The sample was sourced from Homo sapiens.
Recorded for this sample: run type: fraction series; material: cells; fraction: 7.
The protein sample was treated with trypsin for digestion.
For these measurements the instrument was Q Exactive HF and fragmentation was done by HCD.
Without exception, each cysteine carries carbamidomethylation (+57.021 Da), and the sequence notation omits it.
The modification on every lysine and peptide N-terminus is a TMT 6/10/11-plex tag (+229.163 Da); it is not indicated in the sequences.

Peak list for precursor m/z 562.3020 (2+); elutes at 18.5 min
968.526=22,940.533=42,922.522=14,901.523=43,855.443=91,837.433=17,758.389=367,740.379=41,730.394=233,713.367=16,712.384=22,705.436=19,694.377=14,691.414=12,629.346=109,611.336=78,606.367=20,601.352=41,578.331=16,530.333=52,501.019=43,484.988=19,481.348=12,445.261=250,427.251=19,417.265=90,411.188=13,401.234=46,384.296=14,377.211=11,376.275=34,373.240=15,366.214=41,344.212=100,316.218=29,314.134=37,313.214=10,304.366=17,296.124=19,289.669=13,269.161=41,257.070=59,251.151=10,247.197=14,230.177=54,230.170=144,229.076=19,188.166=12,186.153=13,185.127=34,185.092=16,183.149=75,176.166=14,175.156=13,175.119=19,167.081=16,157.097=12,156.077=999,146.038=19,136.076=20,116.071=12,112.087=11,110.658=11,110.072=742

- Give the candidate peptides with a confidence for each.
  {"NTPSEPIH": "confident, 99%"}

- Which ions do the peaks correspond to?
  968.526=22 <b7>,940.533=42 <a7>,922.522=14 <?>,901.523=43 <?>,855.443=91 <b6>,837.433=17 <b6-H2O>,758.389=367 <b5>,740.379=41 <b5-H2O>,730.394=233 <a5>,713.367=16 <?>,712.384=22 <?>,705.436=19 <?>,694.377=14 <?>,691.414=12 <?>,629.346=109 <b4>,611.336=78 <b4-H2O>,606.367=20 <?>,601.352=41 <a4>,578.331=16 <?>,530.333=52 <?>,501.019=43 <?>,484.988=19 <?>,481.348=12 <?>,445.261=250 <b2>,427.251=19 <b2-H2O>,417.265=90 <a2>,411.188=13 <internal-PSEP>,401.234=46 <?>,384.296=14 <?>,377.211=11 <?>,376.275=34 <?>,373.240=15 <?>,366.214=41 <y3>,344.212=100 <b1>,316.218=29 <a1>,314.134=37 <internal-PSE>,313.214=10 <?>,304.366=17 <?>,296.124=19 <internal-PSE-H2O>,289.669=13 <?>,269.161=41 <y2>,257.070=59 <?>,251.151=10 <y2-H2O>,247.197=14 <?>,230.177=54 <?>,230.170=144 <intact tag>,229.076=19 <?>,188.166=12 <?>,186.153=13 <?>,185.127=34 <?>,185.092=16 <internal-PS>,183.149=75 <?>,176.166=14 <?>,175.156=13 <?>,175.119=19 <?>,167.081=16 <internal-PS-H2O>,157.097=12 <internal-PS-CO>,156.077=999 <y1>,146.038=19 <?>,136.076=20 <?>,116.071=12 <?>,112.087=11 <?>,110.658=11 <?>,110.072=742 <imm H>

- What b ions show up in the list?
  b1, b2, b4, b5, b6 and b7.